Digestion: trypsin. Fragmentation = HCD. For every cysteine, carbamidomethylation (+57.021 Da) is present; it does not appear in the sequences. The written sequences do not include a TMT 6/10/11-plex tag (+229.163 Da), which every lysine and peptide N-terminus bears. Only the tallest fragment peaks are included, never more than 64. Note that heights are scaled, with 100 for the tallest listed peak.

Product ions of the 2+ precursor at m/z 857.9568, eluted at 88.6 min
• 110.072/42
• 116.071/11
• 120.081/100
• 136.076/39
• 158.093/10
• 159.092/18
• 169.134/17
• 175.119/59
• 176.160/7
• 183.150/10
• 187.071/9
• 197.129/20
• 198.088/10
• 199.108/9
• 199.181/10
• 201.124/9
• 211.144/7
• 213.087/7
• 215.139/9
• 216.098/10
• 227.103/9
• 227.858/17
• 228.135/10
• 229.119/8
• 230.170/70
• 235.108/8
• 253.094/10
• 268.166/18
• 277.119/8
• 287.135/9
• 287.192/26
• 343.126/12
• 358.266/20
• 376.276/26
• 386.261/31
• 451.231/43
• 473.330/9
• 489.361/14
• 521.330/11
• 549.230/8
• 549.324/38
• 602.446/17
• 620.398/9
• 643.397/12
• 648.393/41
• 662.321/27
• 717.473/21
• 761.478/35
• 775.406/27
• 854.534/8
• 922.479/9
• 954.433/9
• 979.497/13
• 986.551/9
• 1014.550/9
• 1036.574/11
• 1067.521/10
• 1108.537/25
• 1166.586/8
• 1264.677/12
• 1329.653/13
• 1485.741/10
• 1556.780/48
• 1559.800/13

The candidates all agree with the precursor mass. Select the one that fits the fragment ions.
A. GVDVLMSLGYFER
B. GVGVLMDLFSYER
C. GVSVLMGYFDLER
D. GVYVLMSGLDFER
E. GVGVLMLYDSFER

Best fit: D

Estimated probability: 0.99
Peak annotations: 120.081 is imm. F, 136.076 is imm. Y, 158.093 is y1-NH3, 175.119 is y1, 201.124 is internal-LD-CO, 229.119 is internal-LD, 230.170 is intact tag, 277.119 is internal-FE, 287.135 is y2-NH3, 287.192 is b1, 358.266 is a2, 386.261 is b2, 451.231 is y3, 521.330 is a3, 549.230 is y4-NH3, 549.324 is b3, 620.398 is a4, 648.393 is b4, 662.321 is y5-NH3, 761.478 is b5, 954.433 is y8, 1036.574 is b8, 1067.521 is y9, 1166.586 is y10, 1264.677 is b10, 1329.653 is y11